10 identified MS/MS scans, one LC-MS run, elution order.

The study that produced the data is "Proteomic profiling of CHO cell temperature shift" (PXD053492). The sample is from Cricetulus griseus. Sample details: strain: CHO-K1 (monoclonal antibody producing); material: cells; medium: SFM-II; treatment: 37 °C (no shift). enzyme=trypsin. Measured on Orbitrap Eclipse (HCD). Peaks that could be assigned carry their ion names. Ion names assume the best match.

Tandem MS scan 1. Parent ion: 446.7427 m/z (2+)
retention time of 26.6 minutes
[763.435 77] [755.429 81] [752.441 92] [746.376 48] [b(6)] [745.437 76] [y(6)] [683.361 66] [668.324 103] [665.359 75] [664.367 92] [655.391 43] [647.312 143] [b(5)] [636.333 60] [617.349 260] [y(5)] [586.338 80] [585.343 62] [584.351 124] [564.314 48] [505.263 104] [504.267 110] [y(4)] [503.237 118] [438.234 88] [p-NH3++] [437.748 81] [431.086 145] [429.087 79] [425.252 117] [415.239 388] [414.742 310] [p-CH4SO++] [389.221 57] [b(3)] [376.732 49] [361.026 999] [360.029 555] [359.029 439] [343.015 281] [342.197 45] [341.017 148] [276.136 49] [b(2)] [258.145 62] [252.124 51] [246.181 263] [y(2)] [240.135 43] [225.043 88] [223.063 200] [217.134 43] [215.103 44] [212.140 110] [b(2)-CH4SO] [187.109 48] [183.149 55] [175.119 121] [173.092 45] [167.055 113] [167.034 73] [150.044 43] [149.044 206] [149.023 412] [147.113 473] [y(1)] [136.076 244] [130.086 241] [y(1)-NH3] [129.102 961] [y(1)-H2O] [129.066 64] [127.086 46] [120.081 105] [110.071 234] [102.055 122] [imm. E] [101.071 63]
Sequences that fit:
* M[+15.9949]KIEEVK - 99%

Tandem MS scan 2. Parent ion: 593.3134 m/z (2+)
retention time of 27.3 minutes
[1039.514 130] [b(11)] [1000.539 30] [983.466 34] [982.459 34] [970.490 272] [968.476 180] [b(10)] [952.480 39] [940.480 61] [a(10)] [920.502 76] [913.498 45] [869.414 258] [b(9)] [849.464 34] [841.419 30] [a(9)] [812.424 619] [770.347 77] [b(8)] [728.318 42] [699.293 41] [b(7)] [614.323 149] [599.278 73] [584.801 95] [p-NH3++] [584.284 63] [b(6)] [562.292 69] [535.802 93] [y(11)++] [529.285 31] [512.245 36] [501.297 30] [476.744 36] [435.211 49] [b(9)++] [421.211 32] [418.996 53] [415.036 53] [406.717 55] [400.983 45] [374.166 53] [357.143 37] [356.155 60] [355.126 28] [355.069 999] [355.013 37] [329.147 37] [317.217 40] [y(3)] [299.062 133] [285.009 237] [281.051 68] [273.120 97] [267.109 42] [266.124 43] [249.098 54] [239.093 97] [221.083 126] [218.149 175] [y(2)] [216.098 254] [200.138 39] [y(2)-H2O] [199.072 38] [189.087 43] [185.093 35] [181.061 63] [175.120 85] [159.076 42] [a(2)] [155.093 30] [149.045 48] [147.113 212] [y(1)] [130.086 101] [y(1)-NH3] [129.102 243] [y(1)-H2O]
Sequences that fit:
* DASGRPDAVVAK - 98%
Probable second peptide in the scan: SQGTPTPVQDR [z=2] - 175.120 -> y(1), 216.098 -> b(2), 273.120 -> b(3), 374.166 -> b(4), 614.323 -> y(5), 812.424 -> y(7), 970.490 -> y(9)

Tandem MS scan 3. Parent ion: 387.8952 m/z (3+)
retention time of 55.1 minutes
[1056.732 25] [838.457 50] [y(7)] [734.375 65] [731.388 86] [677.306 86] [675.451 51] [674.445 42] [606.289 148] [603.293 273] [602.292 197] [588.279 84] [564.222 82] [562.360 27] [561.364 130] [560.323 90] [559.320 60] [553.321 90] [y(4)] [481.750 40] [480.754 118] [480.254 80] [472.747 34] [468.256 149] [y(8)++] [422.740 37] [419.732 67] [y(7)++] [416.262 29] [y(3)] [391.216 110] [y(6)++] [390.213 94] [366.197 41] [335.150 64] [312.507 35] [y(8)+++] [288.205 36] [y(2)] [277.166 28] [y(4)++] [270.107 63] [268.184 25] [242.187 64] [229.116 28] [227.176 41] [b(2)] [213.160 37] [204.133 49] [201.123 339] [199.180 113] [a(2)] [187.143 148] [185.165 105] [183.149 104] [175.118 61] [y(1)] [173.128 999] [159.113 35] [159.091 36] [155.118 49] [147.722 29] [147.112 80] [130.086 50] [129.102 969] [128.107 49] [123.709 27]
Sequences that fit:
* LLPGDIHQIR - 90%

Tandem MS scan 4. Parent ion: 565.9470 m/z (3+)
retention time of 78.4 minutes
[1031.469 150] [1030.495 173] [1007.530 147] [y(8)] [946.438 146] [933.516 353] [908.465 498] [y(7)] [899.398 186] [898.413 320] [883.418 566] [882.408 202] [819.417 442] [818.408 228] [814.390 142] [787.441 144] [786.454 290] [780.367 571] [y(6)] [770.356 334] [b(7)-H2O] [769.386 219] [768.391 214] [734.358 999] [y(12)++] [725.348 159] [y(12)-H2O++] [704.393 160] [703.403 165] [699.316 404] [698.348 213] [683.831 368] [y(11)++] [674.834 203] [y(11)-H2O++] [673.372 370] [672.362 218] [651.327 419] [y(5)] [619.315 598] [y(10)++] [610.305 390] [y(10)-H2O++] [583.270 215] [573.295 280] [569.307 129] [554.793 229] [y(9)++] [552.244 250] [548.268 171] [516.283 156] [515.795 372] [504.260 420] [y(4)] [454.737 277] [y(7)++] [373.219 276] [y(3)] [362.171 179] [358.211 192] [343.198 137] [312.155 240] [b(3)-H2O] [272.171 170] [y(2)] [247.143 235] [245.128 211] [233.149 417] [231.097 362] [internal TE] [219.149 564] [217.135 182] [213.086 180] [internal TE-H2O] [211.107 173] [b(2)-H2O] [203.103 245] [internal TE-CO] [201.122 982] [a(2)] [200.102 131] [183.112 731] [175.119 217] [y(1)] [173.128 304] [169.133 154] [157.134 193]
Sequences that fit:
* EVTEETVKEFMTPR - 99%

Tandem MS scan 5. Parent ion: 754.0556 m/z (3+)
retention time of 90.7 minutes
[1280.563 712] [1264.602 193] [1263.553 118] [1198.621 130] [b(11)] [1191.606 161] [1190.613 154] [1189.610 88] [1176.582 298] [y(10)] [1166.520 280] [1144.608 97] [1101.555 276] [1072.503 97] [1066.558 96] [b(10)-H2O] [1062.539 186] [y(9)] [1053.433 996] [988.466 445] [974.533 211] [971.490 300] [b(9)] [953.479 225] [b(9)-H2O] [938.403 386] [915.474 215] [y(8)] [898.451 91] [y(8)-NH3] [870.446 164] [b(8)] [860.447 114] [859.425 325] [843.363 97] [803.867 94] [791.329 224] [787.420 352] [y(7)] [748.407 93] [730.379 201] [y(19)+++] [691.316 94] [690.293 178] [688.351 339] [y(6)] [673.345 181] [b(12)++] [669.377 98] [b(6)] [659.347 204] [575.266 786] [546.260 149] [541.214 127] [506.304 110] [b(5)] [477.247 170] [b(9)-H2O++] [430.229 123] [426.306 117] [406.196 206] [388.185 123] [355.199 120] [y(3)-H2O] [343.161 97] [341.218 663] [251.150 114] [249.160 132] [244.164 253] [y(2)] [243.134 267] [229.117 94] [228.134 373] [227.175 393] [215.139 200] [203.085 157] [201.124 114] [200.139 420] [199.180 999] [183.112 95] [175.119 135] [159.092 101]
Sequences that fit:
* AALHLYSNTLNFQVSEVEPK - 99%
Probable second peptide in the scan: LINIDFTDPDESK [z=2] - 227.175 -> b(2), 341.218 -> b(3), 575.266 -> y(5), 690.293 -> y(6), 938.403 -> y(8), 1053.433 -> y(9), 1166.520 -> y(10), 1280.563 -> y(11)

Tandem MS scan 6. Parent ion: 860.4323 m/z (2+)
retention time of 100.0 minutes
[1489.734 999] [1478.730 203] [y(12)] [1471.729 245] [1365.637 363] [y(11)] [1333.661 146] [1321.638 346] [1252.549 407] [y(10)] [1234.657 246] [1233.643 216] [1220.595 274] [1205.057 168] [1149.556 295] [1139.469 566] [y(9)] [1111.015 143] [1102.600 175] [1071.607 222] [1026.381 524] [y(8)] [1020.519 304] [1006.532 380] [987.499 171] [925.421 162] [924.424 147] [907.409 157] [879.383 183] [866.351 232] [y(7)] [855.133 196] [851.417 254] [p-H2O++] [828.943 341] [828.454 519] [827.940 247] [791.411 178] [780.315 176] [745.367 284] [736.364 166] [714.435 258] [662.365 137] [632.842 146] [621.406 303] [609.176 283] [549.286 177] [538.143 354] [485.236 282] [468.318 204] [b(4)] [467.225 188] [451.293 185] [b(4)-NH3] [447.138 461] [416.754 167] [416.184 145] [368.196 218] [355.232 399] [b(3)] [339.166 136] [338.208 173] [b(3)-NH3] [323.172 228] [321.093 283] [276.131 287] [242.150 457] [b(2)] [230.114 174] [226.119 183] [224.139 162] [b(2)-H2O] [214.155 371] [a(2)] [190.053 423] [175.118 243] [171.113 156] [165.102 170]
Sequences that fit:
* QLILLLC[+57.0215]SEENMEK - 90%

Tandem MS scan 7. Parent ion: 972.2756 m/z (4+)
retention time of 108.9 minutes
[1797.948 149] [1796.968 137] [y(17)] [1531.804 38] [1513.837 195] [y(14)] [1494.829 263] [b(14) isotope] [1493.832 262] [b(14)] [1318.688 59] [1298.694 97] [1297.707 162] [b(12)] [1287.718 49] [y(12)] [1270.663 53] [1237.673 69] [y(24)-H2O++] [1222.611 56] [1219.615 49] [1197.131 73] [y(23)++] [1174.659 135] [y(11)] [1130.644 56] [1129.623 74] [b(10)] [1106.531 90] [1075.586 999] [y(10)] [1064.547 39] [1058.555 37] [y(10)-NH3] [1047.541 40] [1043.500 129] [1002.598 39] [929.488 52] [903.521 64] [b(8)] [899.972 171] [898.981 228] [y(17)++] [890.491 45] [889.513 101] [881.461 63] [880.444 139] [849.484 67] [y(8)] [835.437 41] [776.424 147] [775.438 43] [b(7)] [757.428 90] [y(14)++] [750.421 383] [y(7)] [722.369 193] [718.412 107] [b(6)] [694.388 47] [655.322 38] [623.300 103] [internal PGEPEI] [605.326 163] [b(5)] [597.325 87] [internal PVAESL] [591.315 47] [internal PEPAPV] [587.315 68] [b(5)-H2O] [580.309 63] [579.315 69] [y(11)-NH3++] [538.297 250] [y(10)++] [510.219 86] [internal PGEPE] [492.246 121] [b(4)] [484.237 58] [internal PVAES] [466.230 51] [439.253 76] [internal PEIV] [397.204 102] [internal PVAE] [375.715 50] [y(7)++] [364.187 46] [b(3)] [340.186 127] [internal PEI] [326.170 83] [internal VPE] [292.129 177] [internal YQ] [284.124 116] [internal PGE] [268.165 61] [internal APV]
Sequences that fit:
* SIYQILGKPEPAPVPVAESLPGEPEIVPEVPANAHLK - 90%

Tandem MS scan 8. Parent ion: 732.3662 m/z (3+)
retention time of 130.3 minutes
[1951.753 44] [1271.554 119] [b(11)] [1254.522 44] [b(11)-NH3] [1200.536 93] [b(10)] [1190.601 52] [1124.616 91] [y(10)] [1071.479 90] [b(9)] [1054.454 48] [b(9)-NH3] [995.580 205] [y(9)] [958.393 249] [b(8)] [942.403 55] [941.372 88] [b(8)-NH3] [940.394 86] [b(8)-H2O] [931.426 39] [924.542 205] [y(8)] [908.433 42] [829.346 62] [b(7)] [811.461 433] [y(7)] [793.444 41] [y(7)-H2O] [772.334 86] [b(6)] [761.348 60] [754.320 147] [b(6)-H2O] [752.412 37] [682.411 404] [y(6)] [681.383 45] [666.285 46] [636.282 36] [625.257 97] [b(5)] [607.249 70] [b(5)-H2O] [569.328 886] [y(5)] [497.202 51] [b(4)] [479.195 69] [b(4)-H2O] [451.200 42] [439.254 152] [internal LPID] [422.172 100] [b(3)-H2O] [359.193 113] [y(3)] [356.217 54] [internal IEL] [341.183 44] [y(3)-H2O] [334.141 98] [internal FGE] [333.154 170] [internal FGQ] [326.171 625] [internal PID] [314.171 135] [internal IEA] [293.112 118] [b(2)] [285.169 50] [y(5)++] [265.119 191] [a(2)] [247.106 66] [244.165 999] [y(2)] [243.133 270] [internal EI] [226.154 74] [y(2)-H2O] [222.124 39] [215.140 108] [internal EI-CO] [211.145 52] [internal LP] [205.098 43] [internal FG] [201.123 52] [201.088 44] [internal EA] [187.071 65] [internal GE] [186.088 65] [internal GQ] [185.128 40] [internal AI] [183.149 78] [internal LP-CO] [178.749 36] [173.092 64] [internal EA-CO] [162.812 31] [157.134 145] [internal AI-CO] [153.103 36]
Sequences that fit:
* EYFGQFGEIEAIELPIDPK - 99%

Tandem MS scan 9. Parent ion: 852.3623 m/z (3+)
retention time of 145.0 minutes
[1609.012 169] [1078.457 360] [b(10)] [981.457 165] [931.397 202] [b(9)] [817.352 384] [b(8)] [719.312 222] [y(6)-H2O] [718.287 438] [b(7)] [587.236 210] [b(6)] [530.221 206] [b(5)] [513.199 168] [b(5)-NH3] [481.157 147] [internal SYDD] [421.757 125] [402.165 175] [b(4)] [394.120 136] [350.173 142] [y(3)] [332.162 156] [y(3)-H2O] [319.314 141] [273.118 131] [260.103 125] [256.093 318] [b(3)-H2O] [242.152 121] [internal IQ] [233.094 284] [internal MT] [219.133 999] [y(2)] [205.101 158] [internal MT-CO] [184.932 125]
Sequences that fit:
* DSAQQGMVNFSYDDFIQC[+57.0215]VMTV - 90%

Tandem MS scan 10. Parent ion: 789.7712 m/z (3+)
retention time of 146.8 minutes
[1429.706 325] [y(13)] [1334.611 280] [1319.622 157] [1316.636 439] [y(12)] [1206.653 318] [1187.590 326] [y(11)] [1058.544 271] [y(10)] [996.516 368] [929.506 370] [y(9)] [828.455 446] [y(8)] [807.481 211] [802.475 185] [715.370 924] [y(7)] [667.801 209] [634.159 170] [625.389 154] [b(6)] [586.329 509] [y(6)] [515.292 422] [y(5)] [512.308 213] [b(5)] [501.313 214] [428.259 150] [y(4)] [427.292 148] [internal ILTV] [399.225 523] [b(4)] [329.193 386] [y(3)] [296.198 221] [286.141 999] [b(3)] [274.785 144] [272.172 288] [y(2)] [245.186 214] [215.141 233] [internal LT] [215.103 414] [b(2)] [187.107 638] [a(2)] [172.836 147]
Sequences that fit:
* DVALILTVLLEEETLEASVGPR - 99%